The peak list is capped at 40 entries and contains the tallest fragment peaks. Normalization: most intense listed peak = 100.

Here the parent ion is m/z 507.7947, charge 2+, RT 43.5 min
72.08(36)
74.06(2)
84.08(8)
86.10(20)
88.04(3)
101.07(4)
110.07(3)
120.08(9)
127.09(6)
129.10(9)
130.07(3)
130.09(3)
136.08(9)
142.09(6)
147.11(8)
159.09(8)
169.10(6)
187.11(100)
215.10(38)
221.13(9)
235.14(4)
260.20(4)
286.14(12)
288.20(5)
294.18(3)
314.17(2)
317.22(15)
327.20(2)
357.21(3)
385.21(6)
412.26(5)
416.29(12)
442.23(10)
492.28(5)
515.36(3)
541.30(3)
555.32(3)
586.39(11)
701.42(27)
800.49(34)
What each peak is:
147.11: y1
260.20: y2
317.22: y3
416.29: y4
515.36: y5
586.39: y6
701.42: y7
800.49: y8
215.10: b2
314.17: b3
129.10: y1-H2O
130.09: y1-NH3
88.04: a1
187.11: a2
286.14: VDA internal
327.20: AVVG internal
385.21: VVDA internal
72.08: imm V
84.08: imm K-NH3
86.10: imm L/I
Best match: DVVDAVVGIK (99%)
Modified residues: none
Formula: C45H79N11O15
Monoisotopic mass: 1013.5757 Da
Backbone bonds with an ion: 8 of 9
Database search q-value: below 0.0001
Protein's organism: Gibberella zeae
Neutral mass: 1013.575 Da

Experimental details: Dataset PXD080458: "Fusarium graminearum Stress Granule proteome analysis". The biological material was derived from Fusarium graminearum. Conditions of this sample: extract: stress granule-enriched fraction. Enzyme used for proteolysis: trypsin. Instrument | Q Exactive.